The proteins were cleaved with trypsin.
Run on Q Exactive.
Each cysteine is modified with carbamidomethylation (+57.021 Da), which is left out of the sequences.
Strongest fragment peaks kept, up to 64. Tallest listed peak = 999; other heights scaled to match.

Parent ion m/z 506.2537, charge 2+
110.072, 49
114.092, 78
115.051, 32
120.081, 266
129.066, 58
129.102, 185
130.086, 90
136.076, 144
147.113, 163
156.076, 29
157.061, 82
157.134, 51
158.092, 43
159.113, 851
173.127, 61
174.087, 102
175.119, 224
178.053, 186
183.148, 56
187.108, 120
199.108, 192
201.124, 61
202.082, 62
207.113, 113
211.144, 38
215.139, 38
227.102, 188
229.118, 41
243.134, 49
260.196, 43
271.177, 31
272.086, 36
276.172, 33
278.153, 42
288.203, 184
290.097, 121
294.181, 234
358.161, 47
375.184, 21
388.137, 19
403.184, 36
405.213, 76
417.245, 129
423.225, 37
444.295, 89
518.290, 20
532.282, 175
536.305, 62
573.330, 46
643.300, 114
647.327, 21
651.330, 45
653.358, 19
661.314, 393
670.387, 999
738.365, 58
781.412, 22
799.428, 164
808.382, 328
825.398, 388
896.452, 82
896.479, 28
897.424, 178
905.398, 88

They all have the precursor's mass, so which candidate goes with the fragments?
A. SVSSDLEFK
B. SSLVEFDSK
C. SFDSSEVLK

The answer is A.

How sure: 0.99
Explained peaks: {"120.081": "immonium F", "129.102": "y1-18", "130.086": "y1-17", "147.113": "y1", "159.113": "a2", "187.108": "b2", "272.086": "internal SSD-18", "276.172": "y2-18", "290.097": "internal SSD", "294.181": "y2", "358.161": "internal DLE", "403.184": "internal SSDL", "405.213": "y3-18", "423.225": "y3", "536.305": "y4", "651.330": "y5", "738.365": "y6", "825.398": "y7"}
Probably co-isolated: IPEPEGVLR, charge 2, m/z 505.29; its peaks: y1 175.119, b2 211.144, y2 288.203, y4 444.295, y6 670.387, y7 799.428, y8 896.479